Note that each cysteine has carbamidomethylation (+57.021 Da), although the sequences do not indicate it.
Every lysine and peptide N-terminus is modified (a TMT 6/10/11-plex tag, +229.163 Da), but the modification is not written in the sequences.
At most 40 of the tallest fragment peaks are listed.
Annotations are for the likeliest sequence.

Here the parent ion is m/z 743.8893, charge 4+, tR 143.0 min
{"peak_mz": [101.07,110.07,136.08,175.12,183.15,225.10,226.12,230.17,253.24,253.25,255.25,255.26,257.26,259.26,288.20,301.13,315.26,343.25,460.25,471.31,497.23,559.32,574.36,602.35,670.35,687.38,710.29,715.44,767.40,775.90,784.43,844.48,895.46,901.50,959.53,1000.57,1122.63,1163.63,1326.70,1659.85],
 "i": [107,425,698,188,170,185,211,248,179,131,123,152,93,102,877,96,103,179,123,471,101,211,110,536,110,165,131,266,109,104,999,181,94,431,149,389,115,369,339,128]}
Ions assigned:
175.12	y1 +R
288.20	y2 +I
460.25	y4 +GD
559.32	y5 +V
343.25	b1 +I
315.26	a1
101.07	immonium Q
110.07	immonium H
230.17	intact tag
Proposed sequence: ITLCNTRQSCHLESTRNLVGDIR 60%
Measured neutral mass: 2971.528 Da

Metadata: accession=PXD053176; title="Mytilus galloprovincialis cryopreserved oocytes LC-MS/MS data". The analysed material came from Mytilus galloprovincialis. Sample details: material: oocytes; multiplexed conditions: seawater control, DMSO 1.5 M, ethylene glycol 1.5 M, each cryoprotectant with flash freezing or monitored slow freezing; fraction: 6. The enzyme used for digestion was trypsin. Which instrument? LTQ Orbitrap Elite.